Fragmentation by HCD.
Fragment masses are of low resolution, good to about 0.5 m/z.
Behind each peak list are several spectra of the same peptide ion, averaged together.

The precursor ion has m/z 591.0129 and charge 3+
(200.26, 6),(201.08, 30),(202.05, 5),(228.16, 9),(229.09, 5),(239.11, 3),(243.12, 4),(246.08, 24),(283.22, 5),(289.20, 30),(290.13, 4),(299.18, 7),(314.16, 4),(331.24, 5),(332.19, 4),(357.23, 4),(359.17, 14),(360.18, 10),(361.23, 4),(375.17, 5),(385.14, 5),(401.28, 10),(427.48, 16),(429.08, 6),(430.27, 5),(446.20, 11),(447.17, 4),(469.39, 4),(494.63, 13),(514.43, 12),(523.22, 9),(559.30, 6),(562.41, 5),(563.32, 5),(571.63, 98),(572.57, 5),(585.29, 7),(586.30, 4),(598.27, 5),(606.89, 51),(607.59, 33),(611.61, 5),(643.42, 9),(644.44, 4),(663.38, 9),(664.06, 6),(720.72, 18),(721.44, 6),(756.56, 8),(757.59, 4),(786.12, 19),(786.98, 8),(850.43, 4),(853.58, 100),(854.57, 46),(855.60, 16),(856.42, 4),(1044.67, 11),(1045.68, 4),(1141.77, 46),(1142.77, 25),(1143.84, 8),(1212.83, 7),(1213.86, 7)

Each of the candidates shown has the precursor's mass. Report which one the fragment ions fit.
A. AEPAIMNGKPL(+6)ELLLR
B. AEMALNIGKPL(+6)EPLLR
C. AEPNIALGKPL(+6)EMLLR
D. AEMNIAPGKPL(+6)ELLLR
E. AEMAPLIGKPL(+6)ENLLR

D.

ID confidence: 99%
Fragment annotation:
| m/z | ion |
|---|---|
| 201.08 | b2 |
| 314.16 | b3-H2O |
| 401.28 | y3 |
| 429.08 | b4-NH3 |
| 446.20 | b4 |
| 447.17 | b4 isotope |
| 494.63 | y8++ |
| 514.43 | y4 |
| 523.22 | y9++ |
| 559.30 | b5 |
| 562.41 | y10-H2O++ |
| 571.63 | y10++ |
| 606.89 | y11++ |
| 643.42 | y5 |
| 644.44 | y5 isotope |
| 663.38 | y12++ |
| 720.72 | y13++ |
| 786.12 | y14++ |
| 850.43 | y15++ |
| 1044.67 | y9 |
| 1045.68 | y9 isotope |
| 1141.77 | y10 |
| 1142.77 | y10 isotope |
| 1212.83 | y11 |